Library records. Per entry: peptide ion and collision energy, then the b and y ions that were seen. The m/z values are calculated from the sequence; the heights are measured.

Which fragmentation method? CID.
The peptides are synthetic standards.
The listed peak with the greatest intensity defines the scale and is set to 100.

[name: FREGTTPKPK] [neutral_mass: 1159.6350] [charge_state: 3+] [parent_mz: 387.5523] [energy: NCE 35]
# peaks
147.113 / 5 <y1>
235.160 / 29 <y4^2>
244.166 / 17 <y2>
245.624 / 3 <b4^2>
285.684 / 12 <y5^2>
296.148 / 4 <b5^2>
304.177 / 4 <b2>
336.208 / 1 <y6^2>
346.672 / 11 <b6^2>
364.719 / 5 <y7^2>
372.261 / 9 <y3>
429.240 / 1 <y8^2>
433.219 / 7 <b3>
459.246 / 4 <b8^2>
469.313 / 100 <y4>
490.241 / 16 <b4>
507.291 / 12 <y9^2>
507.772 / 21 <b9^2>
570.361 / 8 <y5>
591.289 / 15 <b5>
692.336 / 13 <b6>

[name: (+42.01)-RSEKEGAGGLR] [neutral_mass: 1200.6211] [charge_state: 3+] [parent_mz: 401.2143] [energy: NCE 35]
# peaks
175.119 / 14 <y1>
199.119 / 13 <b1>
201.627 / 1 <y4^2>
237.145 / 8 <y5^2>
265.656 / 2 <y6^2>
272.148 / 4 <b4^2>
286.151 / 7 <b2>
288.203 / 7 <y2>
330.177 / 1 <y7^2>
336.669 / 73 <b5^2>
345.224 / 24 <y3>
365.180 / 18 <b6^2>
402.246 / 14 <y4>
415.194 / 43 <b3>
457.720 / 1 <b9^2>
458.746 / 2 <y9^2>
473.283 / 31 <y5>
502.262 / 8 <y10^2>
514.262 / 4 <b10^2>
530.305 / 100 <y6>
543.289 / 54 <b4>
659.347 / 17 <y7>
672.331 / 5 <b5>

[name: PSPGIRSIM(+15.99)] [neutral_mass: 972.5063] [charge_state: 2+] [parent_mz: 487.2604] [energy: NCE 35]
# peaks
166.053 / 2 <y1>
185.092 / 8 <b2>
395.218 / 100 <y7^2>
404.737 / 1 <b8^2>
438.734 / 7 <y8^2>
522.270 / 2 <y4>
635.354 / 1 <y5>
692.376 / 3 <y6>
789.429 / 32 <y7>
808.468 / 2 <b8>
876.461 / 2 <y8>

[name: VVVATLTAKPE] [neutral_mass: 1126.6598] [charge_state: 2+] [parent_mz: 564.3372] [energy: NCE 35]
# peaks
199.144 / 4 <b2>
245.113 / 86 <y2>
298.213 / 3 <b3>
369.250 / 4 <b4>
373.208 / 22 <y3>
415.735 / 1 <y8^2>
442.284 / 2 <b9^2>
444.245 / 17 <y4>
465.269 / 5 <y9^2>
470.297 / 5 <b5>
490.811 / 2 <b10^2>
545.293 / 24 <y5>
583.381 / 13 <b6>
658.377 / 8 <y6>
684.429 / 14 <b7>
755.466 / 46 <b8>
759.425 / 9 <y7>
830.462 / 7 <y8>
883.561 / 100 <b9>
929.530 / 11 <y9>

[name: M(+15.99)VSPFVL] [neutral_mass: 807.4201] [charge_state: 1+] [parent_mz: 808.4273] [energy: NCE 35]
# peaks
247.111 / 2 <b2>
334.143 / 4 <b3>
431.196 / 6 <b4>
475.292 / 43 <y4>
562.324 / 17 <y5>
578.264 / 18 <b5>
677.333 / 100 <b6>

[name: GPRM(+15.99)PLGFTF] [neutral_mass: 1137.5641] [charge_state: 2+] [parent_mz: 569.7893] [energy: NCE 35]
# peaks
166.086 / 5 <y1>
267.134 / 46 <y2>
278.139 / 2 <b5^2>
311.183 / 3 <b3>
363.192 / 1 <b7^2>
414.202 / 7 <y3>
436.726 / 15 <b8^2>
458.218 / 14 <b4>
471.224 / 4 <y4>
487.250 / 100 <b9^2>
541.279 / 14 <y9^2>
555.271 / 4 <b5>
668.355 / 37 <b6>
681.361 / 12 <y6>
725.376 / 17 <b7>
828.396 / 5 <y7>
872.445 / 63 <b8>
973.492 / 10 <b9>

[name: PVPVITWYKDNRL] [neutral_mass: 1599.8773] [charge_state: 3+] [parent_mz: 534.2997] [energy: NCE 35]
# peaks
197.128 / 4 <b2>
402.246 / 1 <y3>
517.273 / 2 <y4>
604.825 / 2 <y9^2>
702.885 / 100 <y11^2>

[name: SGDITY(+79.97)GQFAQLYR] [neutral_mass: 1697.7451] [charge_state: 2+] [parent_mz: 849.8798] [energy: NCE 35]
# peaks
260.088 / 8 <b3>
338.182 / 16 <y2>
373.172 / 5 <b4>
451.266 / 29 <y3>
463.248 / 3 <y7^2>
474.219 / 7 <b5>
491.759 / 4 <y8^2>
579.325 / 40 <y4>
613.274 / 2 <y9^2>
650.362 / 54 <y5>
663.798 / 32 <y10^2>
717.249 / 38 <b6>
720.340 / 36 <y11^2>
774.271 / 15 <b7>
777.853 / 21 <y12^2>
797.430 / 94 <y6>
806.364 / 27 <y13^2>
902.329 / 22 <b8>
925.489 / 19 <y7>
982.510 / 100 <y8>
1049.398 / 27 <b9>
1120.435 / 28 <b10>
1225.540 / 41 <y9>
1248.493 / 33 <b11>
1326.588 / 55 <y10>
1361.577 / 22 <b12>
1439.672 / 35 <y11>
1524.641 / 22 <b13>
1554.699 / 3 <y12>

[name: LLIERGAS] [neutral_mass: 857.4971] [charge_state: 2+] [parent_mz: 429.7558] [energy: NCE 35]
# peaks
227.175 / 41 <b2>
316.672 / 10 <y6^2>
340.259 / 5 <b3>
373.214 / 6 <y7^2>
377.235 / 13 <b7^2>
390.210 / 4 <y4>
469.302 / 2 <b4>
519.252 / 20 <y5>
625.403 / 2 <b5>
632.336 / 100 <y6>
745.420 / 7 <y7>
753.462 / 8 <b7>

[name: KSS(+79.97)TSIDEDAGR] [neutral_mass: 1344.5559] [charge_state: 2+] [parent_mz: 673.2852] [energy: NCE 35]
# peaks
216.134 / 8 <b2>
232.140 / 3 <y2>
303.178 / 100 <y3>
400.165 / 1 <b7^2>
418.204 / 22 <y4>
464.687 / 7 <b8^2>
522.200 / 3 <b9^2>
547.247 / 58 <y5>
565.722 / 2 <y10^2>
571.212 / 4 <b5>
586.229 / 13 <b11^2>
609.238 / 7 <y11^2>
662.274 / 39 <y6>
684.296 / 5 <b6>
775.358 / 37 <y7>
799.323 / 24 <b7>
928.366 / 16 <b8>
1043.393 / 47 <b9>
1114.430 / 4 <b10>
1130.436 / 17 <y10>
1171.451 / 2 <b11>
1217.468 / 22 <y11>

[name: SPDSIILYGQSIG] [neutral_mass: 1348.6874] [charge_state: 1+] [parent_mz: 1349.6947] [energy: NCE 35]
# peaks
613.319 / 10 <b6>
624.299 / 5 <y6>
726.403 / 29 <b7>
737.383 / 15 <y7>
850.467 / 7 <y8>
889.467 / 66 <b8>
946.488 / 20 <b9>
963.551 / 7 <y9>
1074.547 / 100 <b10>
1161.579 / 66 <b11>
1274.663 / 98 <b12>

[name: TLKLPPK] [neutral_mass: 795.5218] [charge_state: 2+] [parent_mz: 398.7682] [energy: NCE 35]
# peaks
147.113 / 14 <y1>
215.139 / 24 <b2>
244.166 / 10 <y2>
277.189 / 10 <b5^2>
291.702 / 22 <y5^2>
325.715 / 10 <b6^2>
341.218 / 50 <y3>
343.234 / 10 <b3>
348.244 / 15 <y6^2>
454.302 / 38 <y4>
456.318 / 36 <b4>
553.371 / 10 <b5>
582.397 / 100 <y5>
650.424 / 24 <b6>
695.481 / 5 <y6>

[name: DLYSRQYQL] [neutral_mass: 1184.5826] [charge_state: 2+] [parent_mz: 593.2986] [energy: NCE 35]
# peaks
229.118 / 7 <b2>
260.160 / 9 <y2>
392.182 / 8 <b3>
423.224 / 6 <y3>
463.722 / 5 <b7^2>
479.214 / 31 <b4>
527.751 / 100 <b8^2>
551.282 / 4 <y4>
635.315 / 6 <b5>
707.383 / 3 <y5>
763.373 / 11 <b6>
794.416 / 15 <y6>
926.437 / 29 <b7>
957.479 / 11 <y7>
1054.495 / 6 <b8>